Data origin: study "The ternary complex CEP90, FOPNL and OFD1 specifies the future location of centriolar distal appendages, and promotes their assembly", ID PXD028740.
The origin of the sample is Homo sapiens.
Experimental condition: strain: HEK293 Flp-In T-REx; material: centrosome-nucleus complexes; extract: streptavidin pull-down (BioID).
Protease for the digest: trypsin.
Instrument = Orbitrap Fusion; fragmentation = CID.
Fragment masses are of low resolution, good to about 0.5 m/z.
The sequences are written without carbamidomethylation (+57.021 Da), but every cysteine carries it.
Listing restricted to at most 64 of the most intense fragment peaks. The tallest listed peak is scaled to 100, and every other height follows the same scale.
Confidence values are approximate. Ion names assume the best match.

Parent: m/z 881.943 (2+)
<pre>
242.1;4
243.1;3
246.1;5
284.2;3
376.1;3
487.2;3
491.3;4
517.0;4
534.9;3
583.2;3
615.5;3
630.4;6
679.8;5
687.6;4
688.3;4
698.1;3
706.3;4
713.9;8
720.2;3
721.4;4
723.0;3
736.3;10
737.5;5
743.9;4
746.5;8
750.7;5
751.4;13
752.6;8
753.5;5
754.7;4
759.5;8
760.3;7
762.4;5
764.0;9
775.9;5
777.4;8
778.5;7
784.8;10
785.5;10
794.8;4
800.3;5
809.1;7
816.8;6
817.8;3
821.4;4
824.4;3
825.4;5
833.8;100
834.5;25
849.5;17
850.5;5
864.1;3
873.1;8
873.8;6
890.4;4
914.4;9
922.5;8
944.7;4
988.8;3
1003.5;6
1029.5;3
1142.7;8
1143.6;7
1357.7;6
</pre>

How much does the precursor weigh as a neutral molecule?
(m/z − 1.00728) × 2 = 1761.871 Da.

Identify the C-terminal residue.
Glutamine, written Q.

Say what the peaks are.
246.1 [y2], 914.4 [y8], 825.4 [y14^2], 242.1 [b2], 849.5 [b7], 1142.7 [b10], 1357.7 [b12], 850.5 [b7 M+1], 1143.6 [b10 M+1]

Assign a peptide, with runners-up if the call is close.
LQLDLHEPPVSQCVQ (99%)

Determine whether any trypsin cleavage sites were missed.
None were missed.

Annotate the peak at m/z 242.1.
It is b2 at m/z 242.1: the first 2 residues (LQ), charge 1+.